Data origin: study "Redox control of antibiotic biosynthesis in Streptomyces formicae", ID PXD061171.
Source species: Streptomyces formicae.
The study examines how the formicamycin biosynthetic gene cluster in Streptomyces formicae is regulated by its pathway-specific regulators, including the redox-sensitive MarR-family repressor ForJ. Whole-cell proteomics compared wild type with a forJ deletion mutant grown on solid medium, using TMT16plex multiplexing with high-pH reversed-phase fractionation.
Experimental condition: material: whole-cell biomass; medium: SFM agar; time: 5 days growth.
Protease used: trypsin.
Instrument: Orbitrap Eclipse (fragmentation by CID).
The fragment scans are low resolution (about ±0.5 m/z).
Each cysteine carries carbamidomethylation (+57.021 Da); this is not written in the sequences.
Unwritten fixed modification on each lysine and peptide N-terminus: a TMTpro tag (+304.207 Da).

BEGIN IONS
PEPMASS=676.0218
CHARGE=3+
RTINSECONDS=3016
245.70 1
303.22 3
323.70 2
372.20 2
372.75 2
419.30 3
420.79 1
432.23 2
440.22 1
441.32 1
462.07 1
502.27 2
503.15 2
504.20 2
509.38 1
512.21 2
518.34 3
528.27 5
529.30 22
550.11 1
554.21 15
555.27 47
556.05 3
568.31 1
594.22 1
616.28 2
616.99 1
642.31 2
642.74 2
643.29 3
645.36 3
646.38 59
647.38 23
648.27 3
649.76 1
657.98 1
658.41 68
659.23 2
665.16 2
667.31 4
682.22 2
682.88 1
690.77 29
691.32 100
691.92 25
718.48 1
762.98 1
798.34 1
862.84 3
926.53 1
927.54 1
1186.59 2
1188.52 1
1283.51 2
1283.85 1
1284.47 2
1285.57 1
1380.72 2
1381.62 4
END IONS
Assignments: y3 = 303.22, b4++ = 372.20, b1 = 419.30, y5 = 503.15, b2 = 518.34, y12++ = 642.74, b3 = 646.38, b3 isotope = 647.38, y13++ = 691.32, y11 = 1186.59, y13 = 1380.72
Putative peptide: NVQPPPSQEELAEGAR (confident)
PTMs: only the fixed ones; Molecular formula: C80[13C]7H141N23[15N]2O30; Calculated monoisotopic mass: 2025.0452 Da; Mass error: -0.8 ppm; Explained intensity: 42%; Bond coverage: 7 of 15; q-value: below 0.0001; From protein: Tat pathway signal sequence domain protein (KY5_6312, A0A291QHP4); Taxon: Streptomyces formicae; Order not shown by the fragments: P6-L11, A12-E13, G14-R16